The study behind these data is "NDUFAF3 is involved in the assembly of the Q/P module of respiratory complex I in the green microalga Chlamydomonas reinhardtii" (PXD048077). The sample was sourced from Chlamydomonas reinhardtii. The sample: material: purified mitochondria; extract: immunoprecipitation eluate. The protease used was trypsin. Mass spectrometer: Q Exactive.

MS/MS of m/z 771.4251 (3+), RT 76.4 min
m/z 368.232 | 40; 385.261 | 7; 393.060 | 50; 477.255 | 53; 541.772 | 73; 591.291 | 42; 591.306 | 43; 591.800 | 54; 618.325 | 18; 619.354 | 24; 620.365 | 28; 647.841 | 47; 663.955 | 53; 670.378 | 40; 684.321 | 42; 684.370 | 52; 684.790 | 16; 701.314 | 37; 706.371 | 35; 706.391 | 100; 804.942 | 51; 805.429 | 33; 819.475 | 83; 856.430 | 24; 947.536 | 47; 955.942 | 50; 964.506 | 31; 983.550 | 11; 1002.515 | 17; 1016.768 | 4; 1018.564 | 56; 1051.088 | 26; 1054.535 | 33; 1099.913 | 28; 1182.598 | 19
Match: VNLNRPMQEVLAQLSSFPIR
Chance of being right: 90%
PTMs: none
Chemical formula: C102H170N30O29S
Bond coverage: 9 of 19
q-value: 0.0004
Source protein: fumarate hydratase (CHLRE_06g254400v5, A8HYA9)
Protein positions: 410-429
Protein's organism: Chlamydomonas reinhardtii
Observed mass: 2311.253 Da
Explained peaks:
m/z 368.232: y3-NH3+
m/z 385.261: y3+
m/z 477.255: b8++
m/z 541.772: b9++
m/z 591.306: b10++
m/z 619.354: y5+
m/z 647.841: b11++
m/z 706.391: y6+
m/z 819.475: y7+
m/z 947.536: y8+
m/z 964.506: b17++
m/z 1018.564: y9+